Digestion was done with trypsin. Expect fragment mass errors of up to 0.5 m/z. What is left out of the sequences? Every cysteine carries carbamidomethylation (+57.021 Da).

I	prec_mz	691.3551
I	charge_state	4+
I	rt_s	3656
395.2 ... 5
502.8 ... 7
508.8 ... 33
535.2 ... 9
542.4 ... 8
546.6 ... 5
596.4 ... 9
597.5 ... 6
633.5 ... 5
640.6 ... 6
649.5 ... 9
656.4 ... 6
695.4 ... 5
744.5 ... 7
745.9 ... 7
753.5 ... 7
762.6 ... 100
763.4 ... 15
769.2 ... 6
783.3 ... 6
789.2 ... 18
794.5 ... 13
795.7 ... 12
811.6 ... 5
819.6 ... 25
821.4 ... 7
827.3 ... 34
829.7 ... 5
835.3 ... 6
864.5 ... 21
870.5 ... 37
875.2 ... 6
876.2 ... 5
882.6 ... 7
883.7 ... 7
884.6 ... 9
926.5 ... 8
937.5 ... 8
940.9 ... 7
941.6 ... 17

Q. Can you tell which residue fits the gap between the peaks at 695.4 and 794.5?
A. The separation is 99.1, consistent with valine (V) at residue mass 99.1.

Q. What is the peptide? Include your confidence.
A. GPEDEKILNENPEENLFVVHQAIK
Est. probability: 99%
Lower-ranked matches: none

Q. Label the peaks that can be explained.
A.
- y(5), 596.4
- y(6), 695.4
- y(7), 794.5
- y(8), 941.6
- y(11)++, 649.5
- y(13)++, 762.6
- y(13)+++, 508.8
- y(14)++, 819.6
- y(21)+++, 827.3
- y(22)+++, 870.5
- b(6), 656.4
- b(8), 882.6
- b(14)-H2O++ or y(20)+++, 789.2
- b(8)-H2O or y(22)-H2O+++, 864.5

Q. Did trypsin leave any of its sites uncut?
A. Cleavage was missed after K6, for a total of 1.